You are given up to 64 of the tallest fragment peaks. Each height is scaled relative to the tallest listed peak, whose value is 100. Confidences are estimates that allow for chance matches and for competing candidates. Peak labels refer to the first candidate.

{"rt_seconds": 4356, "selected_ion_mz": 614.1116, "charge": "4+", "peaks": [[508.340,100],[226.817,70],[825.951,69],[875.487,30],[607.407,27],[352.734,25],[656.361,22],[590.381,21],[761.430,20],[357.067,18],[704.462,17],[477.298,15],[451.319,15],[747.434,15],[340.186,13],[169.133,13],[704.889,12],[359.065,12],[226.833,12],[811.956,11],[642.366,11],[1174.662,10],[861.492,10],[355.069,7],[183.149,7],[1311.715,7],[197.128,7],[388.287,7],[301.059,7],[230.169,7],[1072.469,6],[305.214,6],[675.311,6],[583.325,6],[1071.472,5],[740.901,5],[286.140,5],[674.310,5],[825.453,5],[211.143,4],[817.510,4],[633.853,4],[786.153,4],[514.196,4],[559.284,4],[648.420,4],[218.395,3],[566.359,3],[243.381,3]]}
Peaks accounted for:
451.319: y1
508.340: y2
607.407: y3
704.462: y4
352.734: y4++
286.140: b3
817.510: b5
1174.662: b8
1311.715: b9
656.361: b9++
704.889: b10++
761.430: b11++
825.951: b12++
875.487: b13++
590.381: y3-NH3
169.133: internal-VP-CO
183.149: internal-PI-CO
197.128: internal-VP
211.143: internal-PI
340.186: internal-PIE
305.214: whole tag
ID: GLDVK[+304.2071]DLEHPIEVPVGK[+304.2071] (near certain)
PTMs: a TMTpro tag on K5 and a TMTpro tag on K17
Formula: C99[13C]14H187N23[15N]4O32
Theoretical neutral mass: 2452.4187 Da
Mass error: -0.6 ppm
Share of listed intensity explained: 62%
Bonds covered: 11 of 16
Precursor neutral mass: 2452.417 Da

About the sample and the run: Protease used: trypsin. These spectra were measured on Orbitrap Fusion Lumos.